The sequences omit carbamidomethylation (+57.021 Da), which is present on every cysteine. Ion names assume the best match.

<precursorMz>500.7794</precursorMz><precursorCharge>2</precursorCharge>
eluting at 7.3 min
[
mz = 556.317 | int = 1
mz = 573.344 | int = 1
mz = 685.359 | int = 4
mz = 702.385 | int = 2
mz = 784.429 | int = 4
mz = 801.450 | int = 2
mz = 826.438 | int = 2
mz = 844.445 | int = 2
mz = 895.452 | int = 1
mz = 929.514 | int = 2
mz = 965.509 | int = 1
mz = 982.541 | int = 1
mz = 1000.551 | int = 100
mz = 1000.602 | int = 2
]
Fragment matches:
y4: 573.344
y5 +E: 702.385
y6 +V: 801.450
y7 +Q: 929.514
b7: 826.438
y4-NH3: 556.317
y5-NH3: 685.359
y6-NH3: 784.429
precursor: 1000.551
Candidate sequences:
- AQVEEIRR: 0.90
Modified residues: none
Calculated monoisotopic mass: 999.5461 Da
Precursor error: -1.9 ppm
Observed mass: 999.544 Da
Order taken from the database: E5-R7

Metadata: The sample derives from Akkermansia muciniphila ATCC BAA-835. Conditions of this sample: strain: ATCC BAA-835; treatment: monoculture; medium: BHI base medium; material: cell pellet; time: 24 h. Digestion was done with trypsin. Acquired on timsTOF Pro.